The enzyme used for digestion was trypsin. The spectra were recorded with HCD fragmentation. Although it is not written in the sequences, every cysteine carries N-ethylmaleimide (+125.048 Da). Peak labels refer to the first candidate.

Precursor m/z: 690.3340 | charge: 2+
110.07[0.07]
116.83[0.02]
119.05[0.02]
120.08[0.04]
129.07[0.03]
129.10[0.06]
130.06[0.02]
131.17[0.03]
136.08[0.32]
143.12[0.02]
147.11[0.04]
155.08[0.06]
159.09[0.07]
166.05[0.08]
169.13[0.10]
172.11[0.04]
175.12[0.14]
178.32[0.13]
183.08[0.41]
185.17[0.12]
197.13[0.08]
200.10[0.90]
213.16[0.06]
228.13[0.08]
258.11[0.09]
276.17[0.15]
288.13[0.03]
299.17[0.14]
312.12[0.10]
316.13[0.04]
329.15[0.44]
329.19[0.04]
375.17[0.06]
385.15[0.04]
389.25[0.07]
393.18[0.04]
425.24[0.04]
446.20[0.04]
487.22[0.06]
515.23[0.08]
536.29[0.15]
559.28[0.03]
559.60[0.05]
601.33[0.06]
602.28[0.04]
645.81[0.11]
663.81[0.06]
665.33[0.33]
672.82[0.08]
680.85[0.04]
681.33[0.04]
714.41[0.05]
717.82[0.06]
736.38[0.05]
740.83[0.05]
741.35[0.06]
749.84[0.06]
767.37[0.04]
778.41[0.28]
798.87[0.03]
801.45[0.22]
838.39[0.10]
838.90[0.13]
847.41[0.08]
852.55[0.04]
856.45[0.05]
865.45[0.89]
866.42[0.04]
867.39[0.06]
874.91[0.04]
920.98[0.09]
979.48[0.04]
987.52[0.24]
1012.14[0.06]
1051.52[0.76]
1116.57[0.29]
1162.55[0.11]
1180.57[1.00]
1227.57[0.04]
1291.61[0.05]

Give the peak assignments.
175.12 -> y1; 276.17 -> y2; 389.25 -> y3; 536.29 -> y4; 665.33 -> y5; 778.41 -> y6; 865.45 -> y7; 1051.52 -> y8; 1180.57 -> y9; 200.10 -> b2; 329.15 -> b3; 515.23 -> b4; 601.33 -> y5-CH4SO; 714.41 -> y6-CH4SO; 801.45 -> y7-CH4SO; 987.52 -> y8-CH4SO; 1116.57 -> y9-CH4SO; 1162.55 -> y9-H2O; 645.81 -> y10-H2O^2; 183.08 -> b2-NH3; 312.12 -> b3-NH3; 172.11 -> a2; 681.33 -> prec-H2O^2; 258.11 -> QE internal; 316.13 -> EW internal; 159.09 -> immonium W

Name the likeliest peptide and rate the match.
AQEWSLEM[Oxidation]LTR
Confidence in the match: 99%

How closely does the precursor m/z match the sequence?
The calculated m/z comes out at 690.3348, for an error of -1.2 ppm.